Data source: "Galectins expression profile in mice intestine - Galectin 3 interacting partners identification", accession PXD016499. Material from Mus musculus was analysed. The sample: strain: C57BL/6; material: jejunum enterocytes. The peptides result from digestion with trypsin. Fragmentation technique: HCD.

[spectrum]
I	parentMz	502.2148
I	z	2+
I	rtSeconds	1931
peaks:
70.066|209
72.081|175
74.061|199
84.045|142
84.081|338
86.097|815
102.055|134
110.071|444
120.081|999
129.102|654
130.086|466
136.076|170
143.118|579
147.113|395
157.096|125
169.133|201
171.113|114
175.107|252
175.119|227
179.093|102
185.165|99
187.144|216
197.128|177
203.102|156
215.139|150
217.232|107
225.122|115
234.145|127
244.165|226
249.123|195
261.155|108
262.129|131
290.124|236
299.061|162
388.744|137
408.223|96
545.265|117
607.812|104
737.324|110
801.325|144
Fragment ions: 74.061 a1; 84.081 Imm-K-NH3; 120.081 Imm-F; 129.102 y1-H2O; 130.086 y1-NH3; 147.113 y1; 175.107 a2; 203.102 b2; 261.155 y3; 408.223 y4; 737.324 y7-CH4SO; 801.325 y7
Peptide call: TTDM[Oxidation]MFGGK [low]; or TTDMM[Oxidation]FGGK [low]
The fragments leave the site open.
Protein match: Putative adenosylhomocysteinase 3 (Ahcyl2, Q68FL4)